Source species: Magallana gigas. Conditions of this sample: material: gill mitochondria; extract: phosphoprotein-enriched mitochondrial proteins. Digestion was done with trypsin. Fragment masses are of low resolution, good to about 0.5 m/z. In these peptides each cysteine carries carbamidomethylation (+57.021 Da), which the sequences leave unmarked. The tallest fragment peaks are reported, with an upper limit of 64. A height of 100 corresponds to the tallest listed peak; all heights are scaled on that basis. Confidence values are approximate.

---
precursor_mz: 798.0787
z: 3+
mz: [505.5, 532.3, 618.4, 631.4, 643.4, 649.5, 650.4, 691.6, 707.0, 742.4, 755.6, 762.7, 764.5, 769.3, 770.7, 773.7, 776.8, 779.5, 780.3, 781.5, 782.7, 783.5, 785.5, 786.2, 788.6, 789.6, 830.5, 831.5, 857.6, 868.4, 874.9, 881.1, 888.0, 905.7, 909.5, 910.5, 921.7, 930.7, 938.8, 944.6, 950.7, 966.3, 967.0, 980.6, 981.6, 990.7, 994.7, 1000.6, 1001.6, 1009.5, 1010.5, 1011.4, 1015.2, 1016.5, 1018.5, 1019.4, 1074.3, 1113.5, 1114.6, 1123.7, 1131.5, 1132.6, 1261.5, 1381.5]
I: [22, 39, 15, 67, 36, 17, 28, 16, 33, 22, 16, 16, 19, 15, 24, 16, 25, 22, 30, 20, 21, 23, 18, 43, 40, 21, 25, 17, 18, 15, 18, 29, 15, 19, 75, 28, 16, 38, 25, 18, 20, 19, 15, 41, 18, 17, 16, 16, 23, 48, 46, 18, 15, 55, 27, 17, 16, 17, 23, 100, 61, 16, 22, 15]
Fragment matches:
- 618.4: y_5
- 909.5: y_8 +GM[Oxidation]S
- 980.6: y_9 +A
- 1261.5: y_12 +PAL
- 631.4: y_12^2
- 967.0: y_19^2
- 1018.5: b_10
- 1131.5: b_11 +L
- 650.4: b_13^2 +PA
- 707.0: b_14^2 +L
- 742.4: b_15^2 +A
- 888.0: b_18^2 +GM[Oxidation]S
- 1074.3: b_21^2 +WAD
- 1016.5: b_20^2 or y_20^2
- 910.5: y_8 13C
- 981.6: y_9 13C
- 1019.4: b_10 13C
- 1132.6: b_11 13C
Suggested sequence: FLTVGEASNVLPALAGM[Oxidation]SWADVK
Match confidence: good, 90%
Modifications: oxidation on M17 | Chemical formula: C108H170N26O33S | Monoisotopic mass: 2391.2144 Da | Error: -0.1 ppm | Share of listed intensity explained: 34% | Bonds covered: 8 of 22 | Source protein: Uncharacterized protein (A0A8W8KZA3) | Order taken from the database: F1-V4, G5-V10, P12-A13, G16-S18, W19-D21, V22-K23